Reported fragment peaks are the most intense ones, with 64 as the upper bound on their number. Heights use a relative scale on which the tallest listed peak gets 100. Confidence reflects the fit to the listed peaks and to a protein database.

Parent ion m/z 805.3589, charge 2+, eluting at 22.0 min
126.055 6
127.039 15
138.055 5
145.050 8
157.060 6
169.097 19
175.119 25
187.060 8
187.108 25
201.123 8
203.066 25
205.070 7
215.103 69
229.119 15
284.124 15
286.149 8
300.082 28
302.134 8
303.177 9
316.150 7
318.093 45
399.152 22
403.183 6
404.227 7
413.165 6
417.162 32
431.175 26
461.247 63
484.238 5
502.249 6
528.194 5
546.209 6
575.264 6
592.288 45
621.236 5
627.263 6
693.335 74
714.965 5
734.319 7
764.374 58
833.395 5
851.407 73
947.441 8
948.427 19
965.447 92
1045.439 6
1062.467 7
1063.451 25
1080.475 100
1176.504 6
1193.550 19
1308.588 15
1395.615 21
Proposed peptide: VDSDLDNSATMGTQR
Estimated probability: 0.99
Other contenders: none found
Mods: none
Formula: C62H104N20O28S
Calculated monoisotopic mass: 1608.7050 Da
Error: -1.1 ppm
Share of listed intensity explained: 88%
Bonds covered: 13 of 14
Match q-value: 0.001
Protein match: Cell surface protein, putative (AFUA_4G00860, Q4W9A9)
Observed mass: 1608.703 Da
Order not shown by the fragments: V1-D2
Annotation: y1 175.119, a2 187.108, int. DL-CO 201.123, int. DS 203.066, b2 215.103, int. DL 229.119, b3-H2O 284.124, y2-NH3 286.149, int. DSD-H2O 300.082, b3 302.134, y2 303.177, int. SDL 316.150, int. DSD 318.093, b4-H2O 399.152, y3 404.227, b4 417.162, int. DSDL 431.175, y4 461.247, y5-NH3 575.264, y5 592.288, b6-H2O 627.263, y6 693.335, y7 764.374, y8-H2O 833.395, y8 851.407, y9-H2O 947.441, y9-NH3 948.427, y9 965.447, y10-H2O 1062.467, y10-NH3 1063.451, y10 1080.475, y11 1193.550, y12 1308.588, y13 1395.615

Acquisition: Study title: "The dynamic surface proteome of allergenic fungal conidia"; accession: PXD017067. Sample details: material: resting conidia. Digestion of the proteins employed trypsin. The experiment used Q Exactive as its mass spectrometer.